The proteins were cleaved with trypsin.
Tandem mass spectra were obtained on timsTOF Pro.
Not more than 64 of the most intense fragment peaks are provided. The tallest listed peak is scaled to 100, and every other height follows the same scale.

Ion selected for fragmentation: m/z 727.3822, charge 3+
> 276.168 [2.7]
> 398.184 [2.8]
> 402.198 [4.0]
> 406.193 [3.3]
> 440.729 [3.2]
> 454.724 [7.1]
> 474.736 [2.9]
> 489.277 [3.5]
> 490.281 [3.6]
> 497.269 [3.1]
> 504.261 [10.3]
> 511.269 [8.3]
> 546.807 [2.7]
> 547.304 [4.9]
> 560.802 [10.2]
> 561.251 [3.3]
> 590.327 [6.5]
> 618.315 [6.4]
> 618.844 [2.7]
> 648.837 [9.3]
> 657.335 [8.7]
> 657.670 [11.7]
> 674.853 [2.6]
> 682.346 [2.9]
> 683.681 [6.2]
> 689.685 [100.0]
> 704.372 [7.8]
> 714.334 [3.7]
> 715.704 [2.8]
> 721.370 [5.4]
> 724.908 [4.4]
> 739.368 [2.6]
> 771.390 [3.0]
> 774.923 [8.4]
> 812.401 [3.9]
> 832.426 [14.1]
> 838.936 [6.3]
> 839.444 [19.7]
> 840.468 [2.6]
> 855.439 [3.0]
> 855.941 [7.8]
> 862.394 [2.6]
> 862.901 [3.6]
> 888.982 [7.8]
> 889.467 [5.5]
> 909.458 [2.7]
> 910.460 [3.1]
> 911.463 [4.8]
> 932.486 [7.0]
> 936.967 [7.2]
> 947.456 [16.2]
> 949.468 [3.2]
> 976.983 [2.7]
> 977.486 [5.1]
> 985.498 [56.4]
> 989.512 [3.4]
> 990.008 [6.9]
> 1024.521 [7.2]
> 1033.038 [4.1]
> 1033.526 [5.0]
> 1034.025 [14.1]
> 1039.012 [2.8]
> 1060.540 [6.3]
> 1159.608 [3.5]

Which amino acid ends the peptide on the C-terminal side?
That is arginine (R).

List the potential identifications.
IPPYHYIHVLDQNTNVTR (99%)

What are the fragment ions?
689.685 y17 3+, 985.498 y16 2+, 947.456 y8, 1034.025 y17 2+, 832.426 y7, 657.670 y16 3+ M+1, 560.802 b9 2+, 648.837 y11 2+, 657.335 y16 3+, 511.269 b8 2+, 704.372 y6, 936.967 y15 2+, 590.327 y5, 1060.540 y9, 721.370 p-H2O 3+, 977.486 y16-NH3 2+ M+1, 1159.608 y10, 489.277 y4, 771.390 b6, 855.439 y14 2+, 398.184 int. PYH, 276.168 y2, 976.983 y16-NH3 2+, 674.853 b11 2+